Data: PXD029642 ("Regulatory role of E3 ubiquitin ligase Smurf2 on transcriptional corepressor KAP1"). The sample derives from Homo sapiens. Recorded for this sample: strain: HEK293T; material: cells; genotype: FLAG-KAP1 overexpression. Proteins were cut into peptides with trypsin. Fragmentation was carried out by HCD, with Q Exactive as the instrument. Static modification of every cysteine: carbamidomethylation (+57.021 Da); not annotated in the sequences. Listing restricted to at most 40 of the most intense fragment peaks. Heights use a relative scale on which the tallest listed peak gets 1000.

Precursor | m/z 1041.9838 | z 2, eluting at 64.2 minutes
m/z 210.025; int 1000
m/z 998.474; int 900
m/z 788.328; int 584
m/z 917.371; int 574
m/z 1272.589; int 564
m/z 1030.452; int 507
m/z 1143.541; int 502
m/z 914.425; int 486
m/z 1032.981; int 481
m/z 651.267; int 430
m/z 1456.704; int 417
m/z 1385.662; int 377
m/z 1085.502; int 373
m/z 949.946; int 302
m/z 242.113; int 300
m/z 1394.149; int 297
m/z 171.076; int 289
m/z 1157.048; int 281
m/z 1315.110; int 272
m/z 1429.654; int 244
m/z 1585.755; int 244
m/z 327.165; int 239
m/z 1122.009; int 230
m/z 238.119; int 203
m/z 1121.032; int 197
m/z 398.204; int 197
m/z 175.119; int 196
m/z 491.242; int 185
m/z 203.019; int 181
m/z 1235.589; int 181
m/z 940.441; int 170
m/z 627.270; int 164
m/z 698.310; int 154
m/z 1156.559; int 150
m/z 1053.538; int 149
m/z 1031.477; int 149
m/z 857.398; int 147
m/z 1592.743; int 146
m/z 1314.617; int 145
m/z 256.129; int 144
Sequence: SPAGGGAEALELLEHCGVCR (0.99)
Molecular formula: C85H139N27O30S2
Mass error: -4.4 ppm
Share of listed intensity explained: 63%
Bond coverage: 15 of 19
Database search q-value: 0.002
Protein's organism: Homo sapiens
Observed mass: 2081.953 Da
Specificity: one end was not made by the enzyme
Annotated peaks: y(1) 175.119, b(3)-H2O 238.119, b(3) 256.129, y(4) 491.242, b(8) 627.270, y(5) 651.267, b(9) 698.310, y(6) 788.328, y(15)^2+ 857.398, y(17)^2+ 914.425, y(7) 917.371, b(11) 940.441, y(18)^2+ 949.946, y(19)^2+ 998.474, y(8) 1030.452, p-H2O^2+ 1032.981, b(12) 1053.538, y(9) 1143.541, y(10) 1272.589, y(11) 1385.662, y(12) 1456.704, y(13) 1585.755, b(16) 1592.743